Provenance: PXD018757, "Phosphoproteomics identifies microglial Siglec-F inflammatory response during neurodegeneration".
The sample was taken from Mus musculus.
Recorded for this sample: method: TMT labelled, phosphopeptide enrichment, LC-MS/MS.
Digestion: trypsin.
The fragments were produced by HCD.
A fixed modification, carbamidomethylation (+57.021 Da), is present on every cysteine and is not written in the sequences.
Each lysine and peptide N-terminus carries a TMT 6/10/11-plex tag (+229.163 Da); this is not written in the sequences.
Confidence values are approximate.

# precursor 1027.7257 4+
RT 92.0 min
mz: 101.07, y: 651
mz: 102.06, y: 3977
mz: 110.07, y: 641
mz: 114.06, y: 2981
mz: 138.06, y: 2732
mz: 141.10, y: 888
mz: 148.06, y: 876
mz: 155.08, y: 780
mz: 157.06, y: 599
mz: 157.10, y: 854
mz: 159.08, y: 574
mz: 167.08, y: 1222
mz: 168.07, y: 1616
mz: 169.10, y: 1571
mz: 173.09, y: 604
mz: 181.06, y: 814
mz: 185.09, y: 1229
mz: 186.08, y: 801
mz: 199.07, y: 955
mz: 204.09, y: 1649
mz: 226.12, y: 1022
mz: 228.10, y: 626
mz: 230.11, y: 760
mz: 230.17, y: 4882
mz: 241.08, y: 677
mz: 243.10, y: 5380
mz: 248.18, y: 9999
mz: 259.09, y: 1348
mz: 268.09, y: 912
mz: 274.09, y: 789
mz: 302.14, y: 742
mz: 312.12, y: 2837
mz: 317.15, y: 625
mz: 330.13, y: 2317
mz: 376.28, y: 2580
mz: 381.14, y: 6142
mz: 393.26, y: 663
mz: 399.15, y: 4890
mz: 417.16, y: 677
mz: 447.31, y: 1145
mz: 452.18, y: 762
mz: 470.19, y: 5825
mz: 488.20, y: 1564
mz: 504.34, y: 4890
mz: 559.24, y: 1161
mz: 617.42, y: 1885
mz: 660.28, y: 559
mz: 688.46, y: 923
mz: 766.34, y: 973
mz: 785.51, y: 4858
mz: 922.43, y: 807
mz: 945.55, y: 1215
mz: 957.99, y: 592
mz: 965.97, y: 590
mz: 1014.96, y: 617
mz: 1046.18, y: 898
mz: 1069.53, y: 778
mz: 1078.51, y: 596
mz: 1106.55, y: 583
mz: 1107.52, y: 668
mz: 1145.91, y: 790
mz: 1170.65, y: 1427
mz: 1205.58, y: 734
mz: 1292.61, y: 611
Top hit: unidentified